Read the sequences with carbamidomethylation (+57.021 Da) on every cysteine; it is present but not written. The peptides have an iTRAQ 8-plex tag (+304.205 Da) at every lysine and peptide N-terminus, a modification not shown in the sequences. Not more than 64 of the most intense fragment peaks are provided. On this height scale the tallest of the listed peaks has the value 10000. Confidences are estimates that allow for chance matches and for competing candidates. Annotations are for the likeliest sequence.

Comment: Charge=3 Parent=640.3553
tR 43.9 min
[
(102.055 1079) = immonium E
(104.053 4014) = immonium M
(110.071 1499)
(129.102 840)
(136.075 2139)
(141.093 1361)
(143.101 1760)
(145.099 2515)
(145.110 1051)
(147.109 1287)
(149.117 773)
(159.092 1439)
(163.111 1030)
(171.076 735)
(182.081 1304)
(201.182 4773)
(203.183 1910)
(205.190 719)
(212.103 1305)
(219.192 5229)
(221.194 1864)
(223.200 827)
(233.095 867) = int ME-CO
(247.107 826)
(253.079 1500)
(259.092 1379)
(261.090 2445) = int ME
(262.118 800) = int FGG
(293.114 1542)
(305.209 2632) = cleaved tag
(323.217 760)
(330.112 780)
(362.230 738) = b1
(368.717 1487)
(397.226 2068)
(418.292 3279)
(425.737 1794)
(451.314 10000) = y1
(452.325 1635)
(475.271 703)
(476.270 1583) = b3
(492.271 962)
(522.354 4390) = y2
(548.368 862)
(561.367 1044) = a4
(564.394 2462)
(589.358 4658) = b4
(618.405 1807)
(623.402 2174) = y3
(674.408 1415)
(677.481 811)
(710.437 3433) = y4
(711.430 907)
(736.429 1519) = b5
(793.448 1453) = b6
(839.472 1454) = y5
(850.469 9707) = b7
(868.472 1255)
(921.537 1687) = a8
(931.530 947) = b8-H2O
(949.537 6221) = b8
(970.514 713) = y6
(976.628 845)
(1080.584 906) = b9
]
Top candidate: GGGLFGGVMESTAK
ID confidence: high
Alternatives: none
Modifications: only the fixed ones; Theoretical neutral mass: 1918.0444 Da; Error: -0.1 ppm; Cleavages seen: 12 of 13; Neutral mass: 1918.044 Da; Residues whose order the peaks leave open: none

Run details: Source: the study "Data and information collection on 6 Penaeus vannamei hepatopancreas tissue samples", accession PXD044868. The sample under study is from Penaeus vannamei. Sample details: material: hepatopancreas; treatment: white spot syndrome virus infection; time: 12 h post infection. The sample was digested using trypsin. These spectra were measured on Q Exactive HF.